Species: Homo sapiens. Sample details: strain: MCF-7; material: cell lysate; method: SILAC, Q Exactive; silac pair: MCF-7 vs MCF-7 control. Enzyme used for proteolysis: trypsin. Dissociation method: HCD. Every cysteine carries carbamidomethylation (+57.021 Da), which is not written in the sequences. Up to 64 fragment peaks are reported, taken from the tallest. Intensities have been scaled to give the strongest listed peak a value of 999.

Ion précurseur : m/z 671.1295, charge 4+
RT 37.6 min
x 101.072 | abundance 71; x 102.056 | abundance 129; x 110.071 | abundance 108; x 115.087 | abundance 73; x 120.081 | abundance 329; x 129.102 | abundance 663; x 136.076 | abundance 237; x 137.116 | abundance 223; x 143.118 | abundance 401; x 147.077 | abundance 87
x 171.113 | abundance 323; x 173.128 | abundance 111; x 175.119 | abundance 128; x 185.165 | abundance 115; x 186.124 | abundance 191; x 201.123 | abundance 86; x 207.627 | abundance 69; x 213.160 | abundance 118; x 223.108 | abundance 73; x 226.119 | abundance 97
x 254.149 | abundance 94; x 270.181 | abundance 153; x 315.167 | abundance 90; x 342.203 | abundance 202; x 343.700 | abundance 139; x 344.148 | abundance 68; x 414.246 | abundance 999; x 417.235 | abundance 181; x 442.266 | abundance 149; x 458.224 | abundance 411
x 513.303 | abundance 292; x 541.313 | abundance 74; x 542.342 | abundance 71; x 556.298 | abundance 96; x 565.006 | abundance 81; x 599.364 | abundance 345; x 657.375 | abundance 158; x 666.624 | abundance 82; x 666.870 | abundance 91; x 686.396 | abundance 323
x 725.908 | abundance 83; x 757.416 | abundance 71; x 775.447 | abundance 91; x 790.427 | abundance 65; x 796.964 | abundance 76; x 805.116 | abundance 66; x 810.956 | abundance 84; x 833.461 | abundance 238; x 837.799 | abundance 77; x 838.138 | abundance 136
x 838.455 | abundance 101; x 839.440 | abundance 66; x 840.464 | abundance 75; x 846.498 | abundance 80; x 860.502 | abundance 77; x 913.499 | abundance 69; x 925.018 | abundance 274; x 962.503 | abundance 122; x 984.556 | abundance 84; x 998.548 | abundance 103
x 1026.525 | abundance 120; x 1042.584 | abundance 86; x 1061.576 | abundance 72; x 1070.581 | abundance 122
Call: AVVIVDDRGRPSGKGIVEFSGKPAAR [very high, 99%]
Mods: none
Chemical formula: C117H197N37O35
Calculated monoisotopic mass: 2680.4773 Da
Precursor mass error: +4.3 ppm
Matched intensity: 59%
Source protein: Non-POU domain-containing octamer-binding protein (NONO, Q15233)
Species: Homo sapiens
Neutral mass: 2680.489 Da
Residues the ladder does not order: A1-V2, I4-D7, R8-R10, P11-K14, G15-I16, P23-A25
Fragment assignments:
x 101.072 | abundance 71 | ion unassigned; x 102.056 | abundance 129 | ion imm E; x 110.071 | abundance 108 | ion unassigned; x 115.087 | abundance 73 | ion unassigned; x 120.081 | abundance 329 | ion imm F; x 129.102 | abundance 663 | ion unassigned; x 136.076 | abundance 237 | ion unassigned; x 137.116 | abundance 223 | ion unassigned; x 143.118 | abundance 401 | ion a2; x 147.077 | abundance 87 | ion unassigned
x 171.113 | abundance 323 | ion b2; x 173.128 | abundance 111 | ion unassigned; x 175.119 | abundance 128 | ion y1; x 185.165 | abundance 115 | ion VI-CO internal; x 186.124 | abundance 191 | ion GK internal; x 201.123 | abundance 86 | ion unassigned; x 207.627 | abundance 69 | ion y4++; x 213.160 | abundance 118 | ion VI internal; x 223.108 | abundance 73 | ion unassigned; x 226.119 | abundance 97 | ion unassigned
x 254.149 | abundance 94 | ion unassigned; x 270.181 | abundance 153 | ion b3; x 315.167 | abundance 90 | ion unassigned; x 342.203 | abundance 202 | ion IVE internal; x 343.700 | abundance 139 | ion y7++; x 344.148 | abundance 68 | ion unassigned; x 414.246 | abundance 999 | ion y4; x 417.235 | abundance 181 | ion y8++; x 442.266 | abundance 149 | ion unassigned; x 458.224 | abundance 411 | ion unassigned
x 513.303 | abundance 292 | ion unassigned; x 541.313 | abundance 74 | ion b10++; x 542.342 | abundance 71 | ion y5; x 556.298 | abundance 96 | ion unassigned; x 565.006 | abundance 81 | ion unassigned; x 599.364 | abundance 345 | ion y6; x 657.375 | abundance 158 | ion y19+++; x 666.624 | abundance 82 | ion prec-H2O++++; x 666.870 | abundance 91 | ion prec-NH3++++; x 686.396 | abundance 323 | ion y7
x 725.908 | abundance 83 | ion b14++; x 757.416 | abundance 71 | ion unassigned; x 775.447 | abundance 91 | ion unassigned; x 790.427 | abundance 65 | ion unassigned; x 796.964 | abundance 76 | ion unassigned; x 805.116 | abundance 66 | ion unassigned; x 810.956 | abundance 84 | ion b16++; x 833.461 | abundance 238 | ion y8; x 837.799 | abundance 77 | ion y24+++; x 838.138 | abundance 136 | ion y24+++ isotope
x 838.455 | abundance 101 | ion unassigned; x 839.440 | abundance 66 | ion unassigned; x 840.464 | abundance 75 | ion unassigned; x 846.498 | abundance 80 | ion unassigned; x 860.502 | abundance 77 | ion b17++; x 913.499 | abundance 69 | ion unassigned; x 925.018 | abundance 274 | ion b18++; x 962.503 | abundance 122 | ion y9; x 984.556 | abundance 84 | ion unassigned; x 998.548 | abundance 103 | ion b19++
x 1026.525 | abundance 120 | ion unassigned; x 1042.584 | abundance 86 | ion unassigned; x 1061.576 | abundance 72 | ion y10; x 1070.581 | abundance 122 | ion b21++